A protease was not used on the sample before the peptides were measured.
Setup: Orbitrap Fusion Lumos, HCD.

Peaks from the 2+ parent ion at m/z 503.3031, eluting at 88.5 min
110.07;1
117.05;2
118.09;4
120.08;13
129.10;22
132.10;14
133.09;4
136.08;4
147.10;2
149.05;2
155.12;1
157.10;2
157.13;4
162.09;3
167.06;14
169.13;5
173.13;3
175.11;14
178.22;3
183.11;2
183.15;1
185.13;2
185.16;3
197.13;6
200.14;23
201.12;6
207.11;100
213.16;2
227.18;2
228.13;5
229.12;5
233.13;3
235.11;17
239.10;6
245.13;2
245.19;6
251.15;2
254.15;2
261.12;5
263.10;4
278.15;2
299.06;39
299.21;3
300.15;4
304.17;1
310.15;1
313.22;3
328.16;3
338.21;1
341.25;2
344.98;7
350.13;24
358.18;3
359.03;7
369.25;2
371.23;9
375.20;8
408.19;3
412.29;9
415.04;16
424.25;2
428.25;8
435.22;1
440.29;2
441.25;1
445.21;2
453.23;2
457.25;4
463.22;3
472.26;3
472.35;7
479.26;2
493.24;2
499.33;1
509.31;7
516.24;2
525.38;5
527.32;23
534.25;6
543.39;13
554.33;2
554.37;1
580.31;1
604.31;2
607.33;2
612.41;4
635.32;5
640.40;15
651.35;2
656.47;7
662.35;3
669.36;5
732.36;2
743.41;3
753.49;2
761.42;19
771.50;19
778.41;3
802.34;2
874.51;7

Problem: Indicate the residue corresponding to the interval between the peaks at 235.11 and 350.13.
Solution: The spacing of 115.02 matches aspartate (D), whose residue mass is 115.03.

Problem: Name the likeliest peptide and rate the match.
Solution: SFDLAKVLL (prob. 0.99)

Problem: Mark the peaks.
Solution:
y1 132.10
y2 245.19
y4 472.35
y5 543.39
y6 656.47
y7 771.50
b2 235.11
b3 350.13
b4 463.22
b5 534.25
b6 662.35
b7 761.42
b8 874.51
y2-H2O 227.18
y7-H2O 753.49
b4-H2O 445.21
b5-H2O 516.24
b7-H2O 743.41
a2 207.11
a4 435.22
internal-AKV 299.21
internal-DLA 300.15
internal-LAK 313.22
internal-KVL 341.25
internal-LAKV 412.29
internal-DLAK 428.25
imm F 120.08

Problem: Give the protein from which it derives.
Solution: Sister chromatid cohesion protein PDS5 homolog A (PDS5A, Q29RF7), residues 224 to 232.